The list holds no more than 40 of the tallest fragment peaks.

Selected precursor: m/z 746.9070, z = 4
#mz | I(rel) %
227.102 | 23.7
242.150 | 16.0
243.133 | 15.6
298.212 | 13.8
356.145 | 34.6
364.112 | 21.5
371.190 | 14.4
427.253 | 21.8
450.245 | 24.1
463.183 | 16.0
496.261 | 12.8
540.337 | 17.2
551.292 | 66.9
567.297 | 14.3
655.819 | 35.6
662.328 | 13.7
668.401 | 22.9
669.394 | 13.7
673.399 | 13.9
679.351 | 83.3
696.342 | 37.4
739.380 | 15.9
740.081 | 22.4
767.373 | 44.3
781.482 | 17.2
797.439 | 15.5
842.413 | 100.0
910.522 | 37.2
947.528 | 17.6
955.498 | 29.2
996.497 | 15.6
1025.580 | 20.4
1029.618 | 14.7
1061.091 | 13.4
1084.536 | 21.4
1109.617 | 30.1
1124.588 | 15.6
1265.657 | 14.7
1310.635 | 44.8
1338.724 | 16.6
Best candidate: RGPGQAEAPAGVESILLTIKDDTIYLTR, probability 90%
Calculated monoisotopic mass: 2983.5978 Da | Error: +0.3 ppm | From protein: Mucin-2 (MUC2, Q02817) | Protein's organism: Homo sapiens | Order not shown by the fragments: R1-Q5, G11-V12, E13-L17, T18-I19, D21-R28
Peak annotations: 496.26 [b5]; 567.30 [b6]; 696.34 [b7]; 739.38 [a8]; 740.08 [y20(3+)]; 767.37 [b8]; 947.53 [y16(2+)]; 996.50 [y8]; 1025.58 [y18(2+)]; 1061.09 [y19(2+)]; 1109.62 [y20(2+)]; 1124.59 [y9]; 1338.72 [y11]

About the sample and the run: Material from Homo sapiens was analysed. Recorded for this sample: material: colon mucosal biopsy (sigmoid colon); clinical group: healthy; treatment: RNAlater; time: 0 min before stabilization; method: label-free nanoLC-MS/MS, Q Exactive Plus, positive HCD. Peptides were generated by digestion with trypsin. Fragmentation was done with HCD.